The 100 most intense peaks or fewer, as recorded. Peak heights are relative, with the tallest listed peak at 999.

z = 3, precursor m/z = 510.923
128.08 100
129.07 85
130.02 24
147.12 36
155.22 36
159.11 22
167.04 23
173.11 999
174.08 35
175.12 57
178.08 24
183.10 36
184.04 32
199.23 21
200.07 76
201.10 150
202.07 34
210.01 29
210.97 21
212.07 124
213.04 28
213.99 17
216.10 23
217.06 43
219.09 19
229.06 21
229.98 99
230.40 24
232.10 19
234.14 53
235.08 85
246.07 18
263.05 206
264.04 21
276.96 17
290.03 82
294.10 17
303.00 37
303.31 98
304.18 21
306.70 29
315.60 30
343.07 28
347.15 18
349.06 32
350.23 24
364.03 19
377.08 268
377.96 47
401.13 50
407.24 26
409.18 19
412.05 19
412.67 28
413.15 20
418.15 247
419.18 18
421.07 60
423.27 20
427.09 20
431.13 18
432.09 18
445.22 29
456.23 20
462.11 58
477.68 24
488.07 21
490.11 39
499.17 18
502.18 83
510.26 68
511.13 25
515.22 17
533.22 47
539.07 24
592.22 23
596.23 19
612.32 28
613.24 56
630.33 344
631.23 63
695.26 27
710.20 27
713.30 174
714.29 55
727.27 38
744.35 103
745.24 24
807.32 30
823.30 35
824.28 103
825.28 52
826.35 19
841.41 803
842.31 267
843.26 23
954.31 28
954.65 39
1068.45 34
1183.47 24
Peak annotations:
y1 +K	147.12
y2 +R	303.31
y3 +D	418.15
y4 +D	533.22
y5 +P	630.33
y6 +N	744.35
y7 +P	841.41
y9 +NL	1068.45
y10 +D	1183.47
b2 +TV	201.10
y5-H2O	612.32
y5-NH3	613.24
y7-NH3	824.28
b2-H2O	183.10
b4-H2O	445.22
a2	173.11
y3 M+1	419.18
y5 M+1	631.23
y6 M+1	745.24
y7-NH3 M+1	825.28
y7 M+1	842.31
Sequence: TVFDNLPNPDDRK
Estimated confidence: 99%
Elemental formula: C66H103N19O23 | Intensity explained: 52% | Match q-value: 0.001 | Neutral mass: 1529.747 Da | Cleavage: one end was not made by the enzyme

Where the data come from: The digestion used trypsin. Spectra were acquired by HCD fragmentation. Fragment masses are of low resolution, good to about 0.5 m/z.